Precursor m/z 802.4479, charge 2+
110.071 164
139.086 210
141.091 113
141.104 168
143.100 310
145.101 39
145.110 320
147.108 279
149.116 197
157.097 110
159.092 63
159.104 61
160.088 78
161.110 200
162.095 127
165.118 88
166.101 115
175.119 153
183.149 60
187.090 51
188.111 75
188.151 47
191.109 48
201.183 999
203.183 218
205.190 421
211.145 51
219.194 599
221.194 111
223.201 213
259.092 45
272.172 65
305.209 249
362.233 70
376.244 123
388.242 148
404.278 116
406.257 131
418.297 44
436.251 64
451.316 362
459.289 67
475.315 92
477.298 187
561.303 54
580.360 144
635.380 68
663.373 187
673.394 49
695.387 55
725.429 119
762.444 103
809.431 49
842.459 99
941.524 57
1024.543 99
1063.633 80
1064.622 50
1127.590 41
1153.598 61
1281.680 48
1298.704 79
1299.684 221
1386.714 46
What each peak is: 451.32 is y1+; 580.36 is y2+; 695.39 is y3+; 842.46 is y4+; 941.52 is y5+; 1127.59 is y6+; 406.26 is b1+; 477.30 is b2+; 663.37 is b3+; 762.44 is b4+; 1024.54 is b6+; 1153.60 is b7+; 459.29 is b2-H2O+; 635.38 is a3+; 159.09 is immonium W
Sequence: [+304.2054]-TAWVFDEK[+304.2054] - near certain, 99%
Monoisotopic mass: 1602.8867 Da | Measured neutral mass: 1602.881 Da

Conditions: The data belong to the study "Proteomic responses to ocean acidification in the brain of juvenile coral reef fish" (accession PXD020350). Biological source: Acanthochromis polyacanthus. Sample details: material: whole brain; time: juvenile, 5 weeks old; extract: protein, tryptic peptides, SCX fractionated; mixed channels: control and elevated CO2 (short-term, long-term, inter-generational) for sensitive and tolerant parental phenotypes. Digested with trypsin. The mass spectrometer used for acquisition was Q Exactive HF.